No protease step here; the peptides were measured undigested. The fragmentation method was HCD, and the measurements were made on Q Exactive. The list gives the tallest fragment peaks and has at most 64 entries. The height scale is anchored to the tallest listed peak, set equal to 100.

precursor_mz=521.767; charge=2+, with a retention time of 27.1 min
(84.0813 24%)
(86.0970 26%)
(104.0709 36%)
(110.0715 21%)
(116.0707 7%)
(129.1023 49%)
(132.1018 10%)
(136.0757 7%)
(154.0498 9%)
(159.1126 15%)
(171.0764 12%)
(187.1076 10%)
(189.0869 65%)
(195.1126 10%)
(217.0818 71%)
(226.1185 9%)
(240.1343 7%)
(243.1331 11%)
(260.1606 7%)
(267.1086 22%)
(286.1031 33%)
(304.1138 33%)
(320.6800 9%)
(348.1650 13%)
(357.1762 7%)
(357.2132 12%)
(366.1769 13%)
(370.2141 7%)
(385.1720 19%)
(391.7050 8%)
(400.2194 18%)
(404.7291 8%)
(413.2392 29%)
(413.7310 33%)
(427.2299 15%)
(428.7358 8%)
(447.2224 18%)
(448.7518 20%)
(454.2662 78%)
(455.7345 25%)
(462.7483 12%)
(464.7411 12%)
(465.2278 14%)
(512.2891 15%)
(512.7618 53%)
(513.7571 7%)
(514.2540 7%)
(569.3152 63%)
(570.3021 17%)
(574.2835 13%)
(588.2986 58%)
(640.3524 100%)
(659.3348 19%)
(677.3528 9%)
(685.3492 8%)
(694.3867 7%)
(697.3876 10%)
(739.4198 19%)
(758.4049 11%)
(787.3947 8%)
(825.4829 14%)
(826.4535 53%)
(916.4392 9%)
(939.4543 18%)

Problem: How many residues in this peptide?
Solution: 10 amino acid residues.

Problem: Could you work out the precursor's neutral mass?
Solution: 1041.519 Da, found by subtracting 1.00728 from the m/z and multiplying the difference by 2.

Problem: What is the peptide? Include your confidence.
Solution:
* SESVAGSHRL: confident

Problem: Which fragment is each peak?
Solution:
mz,ion
86.0970,imm L/I
110.0715,imm H
132.1018,y1
159.1126,int(SV-CO)
187.1076,int(SV)
189.0869,a2
217.0818,b2
286.1031,b3-H2O
304.1138,b3
320.6800,y6 2+
370.2141,y7 2+
385.1720,b4-H2O
404.7291,y8-H2O 2+
413.7310,y8 2+
512.2891,y4
512.7618,precursor-H2O 2+
569.3152,y5
640.3524,y6
739.4198,y7
826.4535,y8
Likely co-fragmented peptide: SEKKDPPQL/2 at m/z 521.28, with y2 260.1606, y3 357.2132, y4 454.2662, b5 588.2986, b6 685.3492, y6 697.3876, y7 825.4829